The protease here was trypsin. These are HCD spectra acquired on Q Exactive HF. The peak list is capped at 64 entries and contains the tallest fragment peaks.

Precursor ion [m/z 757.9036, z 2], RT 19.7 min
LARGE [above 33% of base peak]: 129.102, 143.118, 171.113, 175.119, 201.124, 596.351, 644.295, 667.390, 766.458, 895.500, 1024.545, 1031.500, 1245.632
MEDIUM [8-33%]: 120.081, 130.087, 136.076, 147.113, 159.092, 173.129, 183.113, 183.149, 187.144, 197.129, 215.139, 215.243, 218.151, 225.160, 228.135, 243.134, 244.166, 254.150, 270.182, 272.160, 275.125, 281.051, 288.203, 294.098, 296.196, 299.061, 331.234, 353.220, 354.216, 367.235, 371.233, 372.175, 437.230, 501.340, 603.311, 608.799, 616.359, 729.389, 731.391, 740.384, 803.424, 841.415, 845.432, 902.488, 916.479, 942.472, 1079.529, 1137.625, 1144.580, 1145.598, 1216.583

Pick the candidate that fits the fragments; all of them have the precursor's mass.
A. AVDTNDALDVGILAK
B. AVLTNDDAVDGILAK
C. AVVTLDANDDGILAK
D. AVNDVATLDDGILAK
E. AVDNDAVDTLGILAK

It is C, AVVTLDANDDGILAK.

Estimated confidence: 0.99
Peaks accounted for:
m/z 147.113: y1
m/z 218.151: y2
m/z 331.234: y3
m/z 501.340: y5
m/z 616.359: y6
m/z 731.391: y7
m/z 845.432: y8
m/z 916.479: y9
m/z 1031.500: y10
m/z 1144.580: y11
m/z 1245.632: y12
m/z 171.113: b2
m/z 270.182: b3
m/z 371.233: b4
m/z 129.102: y1-H2O
m/z 130.087: y1-NH3
m/z 201.124: y2-NH3
m/z 353.220: b4-H2O
m/z 143.118: a2